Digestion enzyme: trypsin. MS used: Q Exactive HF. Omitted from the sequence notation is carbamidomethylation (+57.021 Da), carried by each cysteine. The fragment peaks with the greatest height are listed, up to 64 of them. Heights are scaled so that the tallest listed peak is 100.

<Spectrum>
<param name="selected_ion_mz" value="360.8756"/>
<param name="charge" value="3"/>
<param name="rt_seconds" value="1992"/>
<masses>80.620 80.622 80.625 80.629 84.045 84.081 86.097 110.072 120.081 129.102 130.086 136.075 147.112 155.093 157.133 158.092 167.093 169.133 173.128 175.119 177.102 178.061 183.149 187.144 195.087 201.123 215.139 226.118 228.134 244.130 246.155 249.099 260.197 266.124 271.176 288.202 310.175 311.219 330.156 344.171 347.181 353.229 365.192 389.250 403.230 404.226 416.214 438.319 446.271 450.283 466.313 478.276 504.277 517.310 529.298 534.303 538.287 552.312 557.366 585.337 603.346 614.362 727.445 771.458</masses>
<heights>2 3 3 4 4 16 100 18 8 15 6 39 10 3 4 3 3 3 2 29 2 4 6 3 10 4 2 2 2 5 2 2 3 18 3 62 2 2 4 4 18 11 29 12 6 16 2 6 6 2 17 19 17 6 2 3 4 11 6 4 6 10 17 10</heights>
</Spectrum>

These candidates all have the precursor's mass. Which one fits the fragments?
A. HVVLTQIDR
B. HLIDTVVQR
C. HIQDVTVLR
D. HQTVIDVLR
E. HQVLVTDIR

HQVLVTDIR, choice E. Per candidate, the matched b and y ions number 2 for A, 1 for B, 2 for C, 3 for D and 8 for E.

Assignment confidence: firm, 99%
Peak labels: 84.045 is imm(Q-NH3) | 86.097 is imm(L/I) | 110.072 is imm(H) | 158.092 is y1-NH3 | 173.128 is internal VT-CO | 175.119 is y1 | 201.123 is internal VT | 228.134 is internal QV | 244.130 is y4-NH3^2+ | 249.099 is b2-NH3 | 266.124 is b2 | 271.176 is y2-NH3 | 288.202 is y2 | 347.181 is b3-H2O | 365.192 is b3 | 403.230 is y3 | 450.283 is a4 | 478.276 is b4 | 504.277 is y4 | 585.337 is y5-H2O | 603.346 is y5
Probably mixed in: RPVLPITQR, charge 3, m/z 360.56; its peaks: 353.229 is b3 | 404.226 is y3 | 466.313 is b4 | 517.310 is y4 | 614.362 is y5 | 727.445 is y6